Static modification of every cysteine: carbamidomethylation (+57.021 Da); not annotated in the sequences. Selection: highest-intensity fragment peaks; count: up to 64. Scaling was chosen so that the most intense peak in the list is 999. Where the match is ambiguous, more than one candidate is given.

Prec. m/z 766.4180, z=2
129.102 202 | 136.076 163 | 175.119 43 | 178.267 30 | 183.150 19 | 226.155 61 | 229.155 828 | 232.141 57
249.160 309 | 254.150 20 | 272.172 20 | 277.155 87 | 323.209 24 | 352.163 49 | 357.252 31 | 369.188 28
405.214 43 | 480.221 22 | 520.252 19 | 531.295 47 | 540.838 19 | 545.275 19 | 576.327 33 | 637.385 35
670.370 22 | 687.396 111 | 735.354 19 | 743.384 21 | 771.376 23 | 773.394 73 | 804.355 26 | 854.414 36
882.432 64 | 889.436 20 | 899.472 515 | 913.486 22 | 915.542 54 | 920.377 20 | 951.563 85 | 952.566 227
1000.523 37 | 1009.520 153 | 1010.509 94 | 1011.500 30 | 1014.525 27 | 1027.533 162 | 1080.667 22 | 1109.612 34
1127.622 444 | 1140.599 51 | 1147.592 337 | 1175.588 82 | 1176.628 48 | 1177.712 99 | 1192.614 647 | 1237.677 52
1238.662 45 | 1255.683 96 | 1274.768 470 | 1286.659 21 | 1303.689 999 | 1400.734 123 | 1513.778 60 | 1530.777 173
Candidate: YIQPDRPASFKPL (0.99)
PTMs: none
Molecular formula: C72H110N18O19
Theoretical neutral mass: 1530.8195 Da
Precursor mass error: +1.3 ppm
Intensity explained: 52%
Bond coverage: 7 of 12
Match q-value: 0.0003
Neutral mass: 1530.821 Da
Termini: one end was not made by the enzyme
Order not fixed by the main ion series: Y1-I2, P4-D5, P7-F10
Peak assignments:
* 136.076 = imm(Y)
* 226.155 = internal KP
* 229.155 = y2
* 249.160 = a2
* 277.155 = b2
* 357.252 = y3
* 369.188 = internal PDR
* 405.214 = b3
* 531.295 = internal PASFK
* 773.394 = b6
* 915.542 = y8
* 1010.509 = b9-H2O
* 1011.500 = b9-NH3
* 1109.612 = y10-H2O
* 1127.622 = y10
* 1147.592 = a10
* 1175.588 = b10
* 1237.677 = y11-H2O
* 1238.662 = y11-NH3
* 1255.683 = y11
* 1286.659 = b11-NH3
* 1303.689 = b11
* 1400.734 = b12

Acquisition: The digestion used trypsin. The instrument in this experiment was Orbitrap Fusion Lumos.